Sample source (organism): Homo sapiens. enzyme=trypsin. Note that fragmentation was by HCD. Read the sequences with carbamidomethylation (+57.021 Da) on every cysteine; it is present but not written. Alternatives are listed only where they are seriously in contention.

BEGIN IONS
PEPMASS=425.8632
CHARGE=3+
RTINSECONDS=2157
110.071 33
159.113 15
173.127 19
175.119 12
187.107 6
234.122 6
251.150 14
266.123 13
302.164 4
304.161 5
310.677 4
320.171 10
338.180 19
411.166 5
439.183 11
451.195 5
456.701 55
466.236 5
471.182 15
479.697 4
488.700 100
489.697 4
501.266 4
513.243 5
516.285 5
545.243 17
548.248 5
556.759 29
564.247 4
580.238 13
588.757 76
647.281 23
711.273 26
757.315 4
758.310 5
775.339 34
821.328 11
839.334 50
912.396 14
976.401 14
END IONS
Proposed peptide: VSIHQMEM[+15.9949]ER
Assignment confidence: firm, 99%
Modifications: oxidation on M8
Elemental formula: C51H86N16O18S2
Intensity explained: 87%
Cleavages seen: 9 of 9
Protein match: DNA replication complex GINS protein SLD5 (GINS4, Q9BRT9)
Position in protein: 75-84
Precursor neutral mass: 1274.568 Da
Annotated peaks: 110.071 H immonium | 159.113 a(2) | 175.119 y(1) | 187.107 b(2) | 251.150 IH internal | 266.123 HQ internal | 304.161 y(2) | 320.171 SIH-H2O internal | 338.180 SIH internal | 411.166 y(6)-H2O++ | 451.195 y(3) | 456.701 y(7)-CH4SO++ | 466.236 SIHQ internal | 479.697 y(7)-H2O++ | 488.700 y(7)++ | 513.243 y(8)-CH4SO++ | 545.243 y(8)++ | 556.759 y(9)-CH4SO++ | 580.238 y(4) | 588.757 y(9)++ | 647.281 y(5)-CH4SO | 711.273 y(5) | 775.339 y(6)-CH4SO | 821.328 y(6)-H2O | 839.334 y(6) | 912.396 y(7)-CH4SO | 976.401 y(7)